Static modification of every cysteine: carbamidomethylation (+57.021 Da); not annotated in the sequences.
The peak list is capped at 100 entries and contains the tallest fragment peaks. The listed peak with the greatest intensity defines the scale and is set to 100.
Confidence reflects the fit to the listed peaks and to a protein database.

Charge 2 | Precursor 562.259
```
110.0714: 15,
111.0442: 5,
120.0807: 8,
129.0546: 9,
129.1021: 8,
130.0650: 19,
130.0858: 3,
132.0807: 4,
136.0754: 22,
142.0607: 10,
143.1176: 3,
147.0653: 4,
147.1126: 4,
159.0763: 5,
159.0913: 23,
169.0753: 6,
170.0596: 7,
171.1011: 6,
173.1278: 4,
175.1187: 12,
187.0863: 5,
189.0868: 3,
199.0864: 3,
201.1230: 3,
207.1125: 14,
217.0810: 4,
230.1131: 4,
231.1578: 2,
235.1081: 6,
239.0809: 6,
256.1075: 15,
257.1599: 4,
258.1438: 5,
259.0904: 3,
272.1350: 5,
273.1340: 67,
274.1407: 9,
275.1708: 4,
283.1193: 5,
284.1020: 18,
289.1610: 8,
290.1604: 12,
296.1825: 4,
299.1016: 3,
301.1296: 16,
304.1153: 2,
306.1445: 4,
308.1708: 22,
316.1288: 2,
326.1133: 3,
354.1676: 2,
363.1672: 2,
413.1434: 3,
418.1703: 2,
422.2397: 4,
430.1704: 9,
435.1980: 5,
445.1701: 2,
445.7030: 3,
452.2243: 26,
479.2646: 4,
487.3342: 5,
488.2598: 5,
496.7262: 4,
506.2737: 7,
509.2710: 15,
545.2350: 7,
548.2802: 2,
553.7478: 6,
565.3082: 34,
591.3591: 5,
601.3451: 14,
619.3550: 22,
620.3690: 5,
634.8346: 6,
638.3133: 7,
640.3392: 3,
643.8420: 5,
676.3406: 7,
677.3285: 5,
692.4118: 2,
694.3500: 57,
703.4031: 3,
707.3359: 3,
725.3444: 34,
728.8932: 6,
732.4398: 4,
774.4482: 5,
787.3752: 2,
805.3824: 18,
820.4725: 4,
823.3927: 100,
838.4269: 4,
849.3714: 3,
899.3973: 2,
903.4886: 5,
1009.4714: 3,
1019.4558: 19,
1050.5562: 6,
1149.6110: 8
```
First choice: NWEELYNR
Conf.: 99%
Calculated monoisotopic mass: 1122.5094 Da
Explained intensity: 49%
Order not shown by the fragments: none
Peak annotations: 136.08 is imm. Y, 159.09 is imm. W, 175.12 is y1, 259.09 is internal EE, 272.14 is y2-17, 273.13 is a2, 283.12 is b2-18, 284.10 is b2-17, 289.16 is y2, 301.13 is b2, 316.13 is internal WE, 413.14 is b3-17, 430.17 is b3, 435.20 is y3-17, 445.17 is internal WEE, 452.22 is y3, 496.73 is y7-17^2, 548.28 is y4-17, 553.75 is p-17^2, 565.31 is y4, 676.34 is y5-18, 677.33 is y5-17, 694.35 is y5, 805.38 is y6-18, 823.39 is y6, 1009.47 is y7

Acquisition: The biological source of the sample is Homo sapiens. Fragmentation was carried out by HCD.